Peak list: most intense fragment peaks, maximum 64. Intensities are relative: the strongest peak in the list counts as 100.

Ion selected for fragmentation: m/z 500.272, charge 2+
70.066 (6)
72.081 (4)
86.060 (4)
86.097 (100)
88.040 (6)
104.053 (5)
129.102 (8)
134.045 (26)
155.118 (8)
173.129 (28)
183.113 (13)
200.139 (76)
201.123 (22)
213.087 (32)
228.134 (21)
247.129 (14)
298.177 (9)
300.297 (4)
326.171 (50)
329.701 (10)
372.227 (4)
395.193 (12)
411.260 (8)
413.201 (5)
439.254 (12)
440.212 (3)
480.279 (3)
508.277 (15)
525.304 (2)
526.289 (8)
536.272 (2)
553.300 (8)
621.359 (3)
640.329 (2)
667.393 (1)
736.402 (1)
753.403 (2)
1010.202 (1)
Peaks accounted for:
m/z 134.05: y1+
m/z 247.13: y2+
m/z 228.13: b2+
m/z 440.21: b4+
m/z 553.30: b5+
m/z 753.40: b7+
m/z 536.27: b5-NH3+
m/z 200.14: a2+
m/z 525.30: a5+
m/z 173.13: IS-CO internal
m/z 183.11: IS-H2O internal
m/z 201.12: IS internal
m/z 213.09: PD internal
m/z 326.17: IPD internal
m/z 439.25: IPDI internal
m/z 526.29: PDIIS internal
m/z 70.07: Imm-P
m/z 86.10: Imm-L/I
m/z 88.04: Imm-D
Match: NIPDIISLD - very high
Modified residues: none
Backbone bonds with an ion: 5 of 8
Neutral mass: 998.529 Da

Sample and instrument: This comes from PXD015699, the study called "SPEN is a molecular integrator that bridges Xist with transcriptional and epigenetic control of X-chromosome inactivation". Sample: Mus musculus. Experimental condition: material: nuclear extract; extract: GFP-trap immunoprecipitate. Digested with trypsin. Fragmentation was carried out by HCD, with Q Exactive HF-X as the instrument.